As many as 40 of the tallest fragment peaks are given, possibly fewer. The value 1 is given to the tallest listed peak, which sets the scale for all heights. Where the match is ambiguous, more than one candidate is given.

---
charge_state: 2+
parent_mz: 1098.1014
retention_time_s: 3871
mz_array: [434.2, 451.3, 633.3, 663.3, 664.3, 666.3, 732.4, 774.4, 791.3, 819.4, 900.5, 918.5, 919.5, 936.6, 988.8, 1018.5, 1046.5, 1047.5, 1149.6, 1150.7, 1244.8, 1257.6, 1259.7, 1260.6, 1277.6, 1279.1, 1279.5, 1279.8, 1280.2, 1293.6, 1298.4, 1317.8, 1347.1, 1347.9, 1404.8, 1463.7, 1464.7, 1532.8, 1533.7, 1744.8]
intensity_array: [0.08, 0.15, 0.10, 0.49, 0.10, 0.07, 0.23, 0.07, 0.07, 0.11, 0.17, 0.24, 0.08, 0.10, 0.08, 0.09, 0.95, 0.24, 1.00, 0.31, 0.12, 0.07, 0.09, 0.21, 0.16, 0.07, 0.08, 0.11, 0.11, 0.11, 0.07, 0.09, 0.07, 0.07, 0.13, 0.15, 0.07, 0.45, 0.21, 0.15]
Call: (+304.21)-EAQVSVQPNFQPDK(+304.21) - near certain, 99%
Chemical formula: C85[13C]14H157N21[15N]4O30 | Error: +0.1 ppm | Share of listed intensity explained: 82% | Cleavages seen: 10 of 13 | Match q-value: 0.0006 | Order taken from the database: A2-Q3, P8-N9, P12-D13
Annotation: b1 at 434.2, y1 at 451.3, b3 at 633.3, y3 at 663.3, y3 M+1 at 664.3, b4 at 732.4, y4-17 at 774.4, b5 at 819.4, b6-18 at 900.5, b6 at 918.5, b6 M+1 at 919.5, b7 at 1046.5, b7 M+1 at 1047.5, y7 at 1149.6, y7 M+1 at 1150.7, b9 at 1257.6, y8-18 at 1259.7, y8-17 at 1260.6, y8 at 1277.6, b10 at 1404.8, y10 at 1463.7, y10 M+1 at 1464.7, b11 at 1532.8, b11 M+1 at 1533.7, b13 at 1744.8

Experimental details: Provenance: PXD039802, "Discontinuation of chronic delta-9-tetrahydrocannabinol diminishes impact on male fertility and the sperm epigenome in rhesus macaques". The sample derives from Macaca mulatta. Conditions of this sample: run type: fraction series; material: seminal fluid; mixed conditions: pre-THC, moderate THC, heavy THC and post-discontinuation samples plus pooled reference. Proteins were proteolysed with trypsin. MS/MS acquired on Orbitrap Fusion. The fragment scans are low resolution (about ±0.5 m/z).